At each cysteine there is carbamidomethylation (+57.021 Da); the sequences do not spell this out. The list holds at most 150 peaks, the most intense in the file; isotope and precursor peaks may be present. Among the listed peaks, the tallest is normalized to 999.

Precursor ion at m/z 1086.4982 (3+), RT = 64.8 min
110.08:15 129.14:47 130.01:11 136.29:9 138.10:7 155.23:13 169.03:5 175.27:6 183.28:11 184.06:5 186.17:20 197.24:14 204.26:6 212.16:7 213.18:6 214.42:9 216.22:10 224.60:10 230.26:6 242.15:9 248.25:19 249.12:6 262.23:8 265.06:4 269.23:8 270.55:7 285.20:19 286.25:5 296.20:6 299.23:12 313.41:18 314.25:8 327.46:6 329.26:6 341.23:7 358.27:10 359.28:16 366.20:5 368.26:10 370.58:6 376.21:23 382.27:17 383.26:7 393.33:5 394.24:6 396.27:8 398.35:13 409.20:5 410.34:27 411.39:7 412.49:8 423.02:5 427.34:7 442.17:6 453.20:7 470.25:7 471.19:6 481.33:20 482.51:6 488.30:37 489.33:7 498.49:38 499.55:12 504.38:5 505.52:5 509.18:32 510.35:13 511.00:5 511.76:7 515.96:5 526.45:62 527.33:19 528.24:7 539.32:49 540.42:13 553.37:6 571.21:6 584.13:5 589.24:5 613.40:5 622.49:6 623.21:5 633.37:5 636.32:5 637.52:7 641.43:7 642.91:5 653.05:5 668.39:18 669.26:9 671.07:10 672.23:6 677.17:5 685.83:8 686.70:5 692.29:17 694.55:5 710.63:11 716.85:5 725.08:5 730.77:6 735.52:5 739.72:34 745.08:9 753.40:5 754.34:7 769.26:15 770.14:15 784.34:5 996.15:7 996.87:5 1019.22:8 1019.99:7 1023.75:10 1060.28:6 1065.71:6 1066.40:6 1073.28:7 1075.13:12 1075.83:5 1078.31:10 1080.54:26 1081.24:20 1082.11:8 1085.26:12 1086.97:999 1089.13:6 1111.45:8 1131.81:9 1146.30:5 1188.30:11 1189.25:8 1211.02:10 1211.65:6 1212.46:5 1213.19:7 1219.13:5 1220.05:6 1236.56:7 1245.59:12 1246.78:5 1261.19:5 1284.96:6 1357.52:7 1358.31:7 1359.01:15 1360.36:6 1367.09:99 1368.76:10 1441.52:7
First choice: KIANVPNTEEDEHFCDFVDNLTEYQTK at M+1, probability 0.85
Modified residues: only the fixed ones
Formula: C141H210N36O51S
Theoretical neutral mass: 3255.4666 Da
Backbone bonds with an ion: 15 of 26
From protein: Rod cGMP-specific 3',5'-cyclic phosphodiesterase subunit alpha (Pde6a, P27664)
Organism: Mus musculus
Residues the ladder does not order: K1-I2, P6-E10, F14-V18, D19-N20, T26-K27
Ions assigned:
m/z 110.08: imm H
m/z 129.14: y1-H2O
m/z 136.29: imm Y
m/z 230.26: y2-H2O
m/z 242.15: b2
m/z 248.25: y2
m/z 285.20: a3
m/z 313.41: b3
m/z 358.27: y3-H2O
m/z 359.28: y3-NH3
m/z 376.21: y3
m/z 410.34: b4-NH3
m/z 411.39: b4-NH3 iso1
m/z 427.34: b4
m/z 526.45: b5
m/z 527.33: b5 iso1
m/z 539.32: y4
m/z 540.42: y4 iso1
m/z 668.39: y5
m/z 669.26: y5 iso1
m/z 671.07: b12^2+
m/z 739.72: b13^2+
m/z 769.26: y6
m/z 1023.75: y16^2+
m/z 1080.54: precursor-H2O^3+
m/z 1081.24: y17^2+
m/z 1111.45: y9
m/z 1188.30: b20^2+
m/z 1211.65: b11
m/z 1212.46: b11 iso1

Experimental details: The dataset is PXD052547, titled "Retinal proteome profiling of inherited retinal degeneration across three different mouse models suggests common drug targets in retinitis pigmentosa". Sample organism: Mus musculus. Conditions of this sample: material: retina; genotype: RhoP23H/WT heterozygous; health: retinitis pigmentosa model (autosomal dominant). The protease used was trypsin. Instrument: Orbitrap Fusion Lumos, HCD. Fragments were measured at unit resolution, so match them within 0.5 m/z.